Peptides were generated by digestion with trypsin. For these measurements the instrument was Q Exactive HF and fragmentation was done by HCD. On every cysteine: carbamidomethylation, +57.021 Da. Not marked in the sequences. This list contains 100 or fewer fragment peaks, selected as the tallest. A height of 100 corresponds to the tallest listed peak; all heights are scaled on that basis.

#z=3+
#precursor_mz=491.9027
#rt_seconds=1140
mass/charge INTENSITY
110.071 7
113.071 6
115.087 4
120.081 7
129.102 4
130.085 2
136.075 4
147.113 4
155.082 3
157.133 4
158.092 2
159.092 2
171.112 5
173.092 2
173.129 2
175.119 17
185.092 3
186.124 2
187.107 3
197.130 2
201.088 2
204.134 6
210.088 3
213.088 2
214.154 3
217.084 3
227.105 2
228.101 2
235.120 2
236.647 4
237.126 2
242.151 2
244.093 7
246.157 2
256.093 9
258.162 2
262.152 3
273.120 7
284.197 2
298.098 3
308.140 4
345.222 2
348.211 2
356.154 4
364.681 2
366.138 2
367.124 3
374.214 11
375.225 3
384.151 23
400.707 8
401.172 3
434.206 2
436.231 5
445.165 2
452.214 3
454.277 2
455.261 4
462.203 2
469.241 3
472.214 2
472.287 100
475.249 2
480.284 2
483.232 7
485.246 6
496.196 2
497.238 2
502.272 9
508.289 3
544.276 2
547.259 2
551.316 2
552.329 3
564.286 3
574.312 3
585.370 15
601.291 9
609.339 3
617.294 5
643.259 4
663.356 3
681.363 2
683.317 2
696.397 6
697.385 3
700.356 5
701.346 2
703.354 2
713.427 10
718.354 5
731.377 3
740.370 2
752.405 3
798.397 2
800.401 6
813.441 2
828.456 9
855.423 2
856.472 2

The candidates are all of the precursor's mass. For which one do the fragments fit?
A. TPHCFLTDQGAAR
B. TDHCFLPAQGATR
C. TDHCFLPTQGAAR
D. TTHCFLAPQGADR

Select A (TPHCFLTDQGAAR). Tally of matched b and y ions: 8 for A, 2 for B, 5 for C and 1 for D.

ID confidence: 99%
Peak assignments: y1 at 175.119, y4 at 374.214, y5 at 502.272, F immonium at 120.081, H immonium at 110.071, y5-NH3 at 485.246, y7 at 718.354, y6 at 617.294, a2 at 171.112, b5 at 643.259, y2 at 246.157, y1-NH3 at 158.092, b4 at 496.196